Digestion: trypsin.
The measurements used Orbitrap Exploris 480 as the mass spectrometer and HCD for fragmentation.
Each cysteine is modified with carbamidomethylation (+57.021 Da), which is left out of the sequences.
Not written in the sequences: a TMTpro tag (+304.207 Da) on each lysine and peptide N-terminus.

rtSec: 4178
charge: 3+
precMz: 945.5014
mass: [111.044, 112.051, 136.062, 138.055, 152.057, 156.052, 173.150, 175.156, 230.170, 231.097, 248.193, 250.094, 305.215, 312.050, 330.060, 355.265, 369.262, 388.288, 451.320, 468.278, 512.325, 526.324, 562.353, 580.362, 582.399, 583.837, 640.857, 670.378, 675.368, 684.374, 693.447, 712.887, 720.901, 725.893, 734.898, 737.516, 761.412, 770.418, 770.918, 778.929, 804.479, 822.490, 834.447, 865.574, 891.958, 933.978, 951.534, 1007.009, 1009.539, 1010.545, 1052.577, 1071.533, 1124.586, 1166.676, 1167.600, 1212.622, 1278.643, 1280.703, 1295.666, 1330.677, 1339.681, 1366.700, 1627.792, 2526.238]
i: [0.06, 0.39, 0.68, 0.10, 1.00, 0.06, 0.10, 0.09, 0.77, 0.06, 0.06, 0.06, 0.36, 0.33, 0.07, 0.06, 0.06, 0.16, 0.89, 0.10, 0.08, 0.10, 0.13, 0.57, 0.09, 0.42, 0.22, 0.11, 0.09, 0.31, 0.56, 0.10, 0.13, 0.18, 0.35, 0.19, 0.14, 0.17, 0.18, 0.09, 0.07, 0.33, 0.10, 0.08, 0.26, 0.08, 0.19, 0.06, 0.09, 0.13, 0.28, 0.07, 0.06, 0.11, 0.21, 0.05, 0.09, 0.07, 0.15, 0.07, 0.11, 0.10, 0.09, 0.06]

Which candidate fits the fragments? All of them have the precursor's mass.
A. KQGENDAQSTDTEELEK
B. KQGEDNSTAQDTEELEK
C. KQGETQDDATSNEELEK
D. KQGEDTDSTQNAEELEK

Answer: B
Matching b and y ions: 17 for A, 24 for B, 11 for C and 13 for D.

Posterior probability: 99%
Assignments:
- 231.097: int TE
- 305.215: intact tag
- 369.262: b1++
- 451.320: y1
- 526.324: b4++
- 562.353: y2-H2O
- 580.362: y2
- 583.837: b5++
- 640.857: b6++
- 675.368: b7-H2O++
- 684.374: b7++
- 693.447: y3
- 725.893: b8-H2O++
- 734.898: b8++
- 737.516: b1
- 761.412: b9-H2O++
- 770.418: b9++
- 770.918: b9++ 13C
- 804.479: y4-H2O
- 822.490: y4
- 834.447: b10++
- 865.574: b2
- 891.958: b11++
- 933.978: b12-NH3++
- 951.534: y5
- 1007.009: b13++
- 1052.577: y6
- 1071.533: b14++
- 1166.676: b5
- 1167.600: y7
- 1278.643: y8-NH3
- 1280.703: b6
- 1295.666: y8
- 1366.700: y9